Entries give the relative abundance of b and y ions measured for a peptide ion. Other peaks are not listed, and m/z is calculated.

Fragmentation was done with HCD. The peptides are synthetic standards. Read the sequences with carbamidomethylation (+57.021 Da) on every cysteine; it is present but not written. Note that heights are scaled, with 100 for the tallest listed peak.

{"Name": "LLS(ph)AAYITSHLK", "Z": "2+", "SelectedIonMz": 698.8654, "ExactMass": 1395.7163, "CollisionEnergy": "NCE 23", "peak_mz": [147.113,227.175,260.197,394.174,397.256,484.288,536.248,585.336,585.781,642.323,698.420,861.483,932.520,1003.557,1170.555,1250.618], "ab": [8,23,5,24,10,17,16,61,57,15,100,67,32,20,31,10], "label": ["y1","b2","y2","b3","y3","y4","b5","y5","y10 2+","y11 2+","y6","y7","y8","y9","y10","b11"]}

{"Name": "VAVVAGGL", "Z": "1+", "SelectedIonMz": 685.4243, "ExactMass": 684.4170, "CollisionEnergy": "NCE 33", "peak_mz": [171.113,189.123,246.145,270.181,317.182,369.250,416.250,440.287,554.330], "ab": [33,14,11,100,11,17,9,7,5], "label": ["b2","y2","y3","b3","y4","b4","y5","b5","b7"]}

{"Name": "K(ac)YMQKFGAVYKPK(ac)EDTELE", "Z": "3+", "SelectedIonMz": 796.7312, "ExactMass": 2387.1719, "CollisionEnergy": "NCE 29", "peak_mz": [148.060,261.145,334.176,465.217,498.752,548.286,593.275,721.370,827.445,868.439,891.966,925.460,949.479,996.497,1000.003,1002.463,1064.525,1095.566,1258.629,1386.724], "ab": [100,83,37,26,7,14,21,7,6,19,4,17,30,29,20,5,87,34,26,13], "label": ["y1","y2","b2","b3","b8 2+","b9 2+","b4","b5","b13 2+","b6","b14 2+","b7","b15 2+","b8","b16 2+","y8","b17 2+","b9","b10","b11"]}

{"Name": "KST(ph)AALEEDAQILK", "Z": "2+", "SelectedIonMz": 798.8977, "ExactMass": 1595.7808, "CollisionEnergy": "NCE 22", "peak_mz": [147.113,216.134,260.197,373.281,397.148,468.185,501.340,539.223,548.732,572.377,612.761,652.307,669.303,687.404,725.845,734.850,781.349,816.446,910.392,945.489,1025.419,1058.573,1096.456,1129.610,1200.647,1224.514,1337.599,1381.661,1450.682,1468.693], "ab": [46,42,55,25,93,72,13,94,11,84,19,73,46,31,22,11,68,56,24,81,62,96,12,79,100,29,41,21,31,25], "label": ["y1","b2","y2","y3","b3","b4","y4","b5","b10 2+","y5","b11 2+","b6","b12 2+","y6","b13 2+","y13 2+","b7","y7","b8","y8","b9","y9","b10","y10","y11","b11","b12","y12","b13","y13"]}

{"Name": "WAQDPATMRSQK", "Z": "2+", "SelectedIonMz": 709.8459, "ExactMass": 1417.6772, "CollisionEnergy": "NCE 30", "peak_mz": [147.113,258.124,386.182,459.745,501.209,517.258,518.305,581.288,616.806,649.345,750.393,821.430,918.483,1033.510,1161.568,1232.605,1272.579], "ab": [4,19,9,21,25,2,2,13,15,5,5,2,100,24,12,6,1], "label": ["y1","b2","b3","y8 2+","b4","y9 2+","y4","y10 2+","y11 2+","y5","y6","y7","y8","y9","y10","y11","b11"]}

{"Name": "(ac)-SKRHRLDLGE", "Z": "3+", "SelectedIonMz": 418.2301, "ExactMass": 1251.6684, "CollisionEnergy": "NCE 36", "peak_mz": [148.060,205.082,354.207,410.749,414.246,468.262,524.804,553.315,562.320], "ab": [20,7,5,3,2,100,5,19,2], "label": ["y1","y2","b5 2+","b6 2+","b3","b7 2+","b8 2+","b9 2+","y9 2+"]}

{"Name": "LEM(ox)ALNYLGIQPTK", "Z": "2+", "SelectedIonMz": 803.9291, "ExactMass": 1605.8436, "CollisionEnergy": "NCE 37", "peak_mz": [147.113,243.134,248.160,345.213,390.169,461.206,473.272,574.291,586.356,643.377,688.333,756.461,851.397,919.525,1033.568,1146.652,1217.689], "ab": [17,27,22,100,34,15,12,3,4,32,1,17,2,12,16,6,4], "label": ["y1","b2","y2","y3","b3","b4","y4","b5","y5","y6","b6","y7","b7","y8","y9","y10","y11"]}

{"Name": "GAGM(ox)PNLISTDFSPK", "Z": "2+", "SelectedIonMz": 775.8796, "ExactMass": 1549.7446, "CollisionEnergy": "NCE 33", "peak_mz": [129.066,147.113,186.087,244.166,331.198,333.123,478.266,561.295,593.293,609.822,657.302,694.341,770.387,781.373,894.457,958.466,1007.541,1121.584,1218.636], "ab": [11,10,100,67,22,43,29,1,15,13,3,14,2,63,42,3,18,12,87], "label": ["b2","y1","b3","y2","y3","b4","y4","y10 2+","y5","y11 2+","b7","y6","b8","y7","y8","b10","y9","y10","y11"]}

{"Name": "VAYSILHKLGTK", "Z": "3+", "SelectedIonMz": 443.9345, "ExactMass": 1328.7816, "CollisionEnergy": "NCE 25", "peak_mz": [171.113,305.182,342.214,398.756,418.266,455.298,498.814,546.361,580.345,615.864,683.420,796.504,909.588,996.620], "ab": [17,2,1,2,2,4,15,3,100,74,7,5,1,2], "label": ["b2","y3","y6 2+","y7 2+","y4","y8 2+","y9 2+","y5","y10 2+","y11 2+","y6","y7","y8","y9"]}

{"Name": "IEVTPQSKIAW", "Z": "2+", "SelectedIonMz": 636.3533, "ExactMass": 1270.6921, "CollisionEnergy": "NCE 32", "peak_mz": [205.097,243.134,276.134,342.202,389.218,415.232,442.248,443.250,465.756,517.313,604.345,668.361,732.404,829.457,883.488,930.504,996.572,1029.573,1067.609,1158.615], "ab": [36,100,15,19,1,32,4,12,4,6,10,1,4,52,7,14,9,8,8,2], "label": ["y1","b2","y2","b3","y3","y7 2+","b8 2+","b4","y8 2+","y4","y5","b6","y6","y7","b8","y8","b9","y9","b10","y10"]}

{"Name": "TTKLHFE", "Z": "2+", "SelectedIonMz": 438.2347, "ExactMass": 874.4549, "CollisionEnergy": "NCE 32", "peak_mz": [148.060,203.103,291.174,295.129,331.198,337.187,364.708,387.711,432.188,444.282,545.272,581.341,673.367,774.414], "ab": [42,32,12,72,5,18,9,48,96,15,51,45,100,38], "label": ["y1","b2","b5 2+","y2","b3","y5 2+","b6 2+","y6 2+","y3","b4","y4","b5","y5","y6"]}